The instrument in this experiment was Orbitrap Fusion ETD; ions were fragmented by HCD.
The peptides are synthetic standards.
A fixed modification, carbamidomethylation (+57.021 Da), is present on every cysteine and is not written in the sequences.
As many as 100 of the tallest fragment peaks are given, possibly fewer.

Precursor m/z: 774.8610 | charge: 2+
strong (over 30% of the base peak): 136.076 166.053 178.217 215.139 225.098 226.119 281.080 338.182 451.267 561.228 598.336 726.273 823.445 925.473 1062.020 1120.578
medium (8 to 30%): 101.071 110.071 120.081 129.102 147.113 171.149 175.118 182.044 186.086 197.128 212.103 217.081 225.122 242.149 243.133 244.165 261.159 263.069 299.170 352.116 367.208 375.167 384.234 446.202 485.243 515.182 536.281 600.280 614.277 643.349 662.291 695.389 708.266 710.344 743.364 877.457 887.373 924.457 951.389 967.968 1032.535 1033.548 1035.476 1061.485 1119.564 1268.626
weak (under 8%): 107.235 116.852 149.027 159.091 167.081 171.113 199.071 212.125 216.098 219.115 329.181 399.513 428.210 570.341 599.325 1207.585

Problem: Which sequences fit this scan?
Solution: SHLIFPQPNYADM[+15.9949]
Conf.: very high

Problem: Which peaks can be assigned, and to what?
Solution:
m/z 101.071: immonium Q
m/z 110.071: immonium H
m/z 120.081: immonium F
m/z 136.076: immonium Y
m/z 166.053: y1
m/z 212.103: PN internal
m/z 217.081: y2-CH4SO
m/z 225.098: b2
m/z 226.119: PQ internal
m/z 261.159: IF internal
m/z 263.069: y2-H2O
m/z 281.080: y2
m/z 338.182: b3
m/z 352.116: y3
m/z 375.167: PNY internal
m/z 446.202: PNYA internal
m/z 451.267: b4
m/z 515.182: y4
m/z 561.228: PNYAD internal
m/z 570.341: a5
m/z 598.336: b5
m/z 600.280: PQPNY internal
m/z 695.389: b6
m/z 708.266: y6-H2O
m/z 726.273: y6
m/z 823.445: b7
m/z 951.389: y8

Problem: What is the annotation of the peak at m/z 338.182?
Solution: The ion at m/z 338.182 is b3, corresponding to the first 3 residues (SHL), charge 1+.

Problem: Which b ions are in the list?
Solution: b2, b3, b4, b5, b6 and b7.

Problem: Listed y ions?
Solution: y1, y2, y3, y4, y6 and y8.

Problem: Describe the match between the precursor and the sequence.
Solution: Expected m/z 774.8612; deviation -0.3 ppm.